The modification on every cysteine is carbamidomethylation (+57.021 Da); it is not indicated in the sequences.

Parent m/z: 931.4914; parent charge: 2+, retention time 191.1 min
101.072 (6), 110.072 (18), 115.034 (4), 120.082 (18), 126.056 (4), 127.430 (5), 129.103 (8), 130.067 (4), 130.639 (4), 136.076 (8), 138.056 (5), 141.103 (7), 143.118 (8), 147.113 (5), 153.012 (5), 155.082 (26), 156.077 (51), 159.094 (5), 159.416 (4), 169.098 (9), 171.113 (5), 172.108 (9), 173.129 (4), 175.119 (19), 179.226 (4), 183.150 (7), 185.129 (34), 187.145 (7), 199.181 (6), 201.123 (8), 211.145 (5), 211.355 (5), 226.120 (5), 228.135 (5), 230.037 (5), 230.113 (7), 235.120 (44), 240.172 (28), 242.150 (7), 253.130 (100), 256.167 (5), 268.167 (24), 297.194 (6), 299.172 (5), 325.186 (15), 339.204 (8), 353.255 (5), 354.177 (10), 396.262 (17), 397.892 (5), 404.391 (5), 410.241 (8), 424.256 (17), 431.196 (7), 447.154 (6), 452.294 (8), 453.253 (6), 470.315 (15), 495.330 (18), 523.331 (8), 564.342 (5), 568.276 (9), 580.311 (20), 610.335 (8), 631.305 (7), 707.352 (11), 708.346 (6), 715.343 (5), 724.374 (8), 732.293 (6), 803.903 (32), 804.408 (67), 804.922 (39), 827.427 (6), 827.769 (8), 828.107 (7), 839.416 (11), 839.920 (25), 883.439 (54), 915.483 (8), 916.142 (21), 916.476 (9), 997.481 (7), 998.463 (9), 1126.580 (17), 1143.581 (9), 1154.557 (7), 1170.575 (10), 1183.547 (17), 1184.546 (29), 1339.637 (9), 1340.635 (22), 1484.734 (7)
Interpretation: IAAPGIGVWNPAFDVTPH
Certainty: high, 99%
Other candidates: none found
Mods: none; From protein: Methylthioribose-1-phosphate isomerase (MRI1, Q9BV20); Position in protein: 313-330; Protein's organism: Homo sapiens
Marked peaks: 110.072 Imm-H, 120.082 Imm-F, 156.077 y1, 159.094 Imm-W, 185.129 b2, 226.120 APG internal, 228.135 GIG internal, 235.120 y2-H2O, 253.130 y2, 256.167 b3, 268.167 PGI internal, 325.186 PGIG internal, 339.204 APGI internal, 354.177 y3, 410.241 b5, 424.256 PGIGV internal, 431.196 PAFD internal, 453.253 y4, 495.330 a6, 523.331 b6, 568.276 y5, 610.335 PGIGVW internal, 715.343 y6, 803.903 y15++, 839.416 y16++, 883.439 y8, 997.481 y9, 1183.547 y10, 1339.637 y12

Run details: Biological source: Homo sapiens. Sample details: method: Q Exactive, LC-MS/MS. Dissociation method: HCD.